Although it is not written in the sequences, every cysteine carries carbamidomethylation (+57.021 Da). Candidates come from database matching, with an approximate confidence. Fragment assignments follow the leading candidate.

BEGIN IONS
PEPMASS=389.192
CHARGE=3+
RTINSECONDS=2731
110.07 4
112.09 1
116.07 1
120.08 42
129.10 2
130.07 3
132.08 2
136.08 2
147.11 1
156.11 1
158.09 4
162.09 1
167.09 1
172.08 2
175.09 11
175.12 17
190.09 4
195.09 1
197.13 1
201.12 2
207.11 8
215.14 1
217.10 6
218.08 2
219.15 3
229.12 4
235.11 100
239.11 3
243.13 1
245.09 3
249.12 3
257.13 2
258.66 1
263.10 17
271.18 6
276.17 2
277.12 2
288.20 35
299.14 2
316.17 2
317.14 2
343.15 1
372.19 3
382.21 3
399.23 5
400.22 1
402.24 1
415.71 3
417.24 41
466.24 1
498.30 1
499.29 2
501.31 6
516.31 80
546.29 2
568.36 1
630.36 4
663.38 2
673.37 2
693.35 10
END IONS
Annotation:
m/z 175.12: y1
m/z 417.24: y3
m/z 546.29: y4
m/z 693.35: y5
m/z 415.71: y6^2
m/z 466.24: y7^2
m/z 235.11: b2
m/z 158.09: y1-NH3
m/z 399.23: y3-H2O
m/z 400.22: y3-NH3
m/z 217.10: b2-H2O
m/z 207.11: a2
m/z 215.14: int EL-CO
m/z 239.11: int TH
m/z 243.13: int EL
m/z 249.12: int FT
m/z 277.12: int FE
m/z 110.07: H immonium
m/z 112.09: R-NH3 immonium
m/z 120.08: F immonium
Call: SFTHFELER [likely, 65%]; else SFTHFEELR [unlikely, 35%]
The peaks leave doubt about the order of one residue pair.
Measured neutral mass: 1164.554 Da

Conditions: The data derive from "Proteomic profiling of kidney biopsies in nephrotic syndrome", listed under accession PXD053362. The biological material was derived from Homo sapiens. Experimental condition: material: laser-microdissected kidney biopsy tissue (FFPE); clinical group: idiopathic nephrotic syndrome. The protease here was trypsin. Mass spectrometer: Orbitrap Exploris 480. Fragmentation method: HCD.